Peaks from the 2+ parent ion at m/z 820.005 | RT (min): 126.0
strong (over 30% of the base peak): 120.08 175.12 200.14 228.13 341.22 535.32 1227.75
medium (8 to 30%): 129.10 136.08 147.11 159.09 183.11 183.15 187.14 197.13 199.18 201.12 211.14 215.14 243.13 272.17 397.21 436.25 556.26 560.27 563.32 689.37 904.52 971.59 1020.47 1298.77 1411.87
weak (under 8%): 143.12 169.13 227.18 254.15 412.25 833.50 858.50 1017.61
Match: (cam)-AVLAPLIALVYSVPR
P(correct): 70%
Runners-up: anything else - 30%
Annotated peaks: {"200.14": "a2", "228.13": "b2", "1227.75": "y11", "341.22": "b3", "175.12": "y1", "1411.87": "y13", "136.08": "immonium Y", "1298.77": "y12", "199.18": "int LI-CO", "211.14": "int PL", "272.17": "y2", "904.52": "y8", "183.15": "int PL-CO", "197.13": "int VP", "227.18": "int LI", "412.25": "b4", "1017.61": "y9", "169.13": "int VP-CO"}

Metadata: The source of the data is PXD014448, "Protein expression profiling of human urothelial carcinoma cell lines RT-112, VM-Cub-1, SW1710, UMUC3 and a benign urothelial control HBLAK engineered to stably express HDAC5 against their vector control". The sample comes from Homo sapiens. Experimental condition: strain: VM-CUB-1; material: cultured cells; genotype: empty vector control; health: urothelial carcinoma; medium: DMEM GlutaMAX with 10% fetal calf serum. The digesting enzyme was trypsin. Acquisition details: instrument Q Exactive, fragmentation HCD.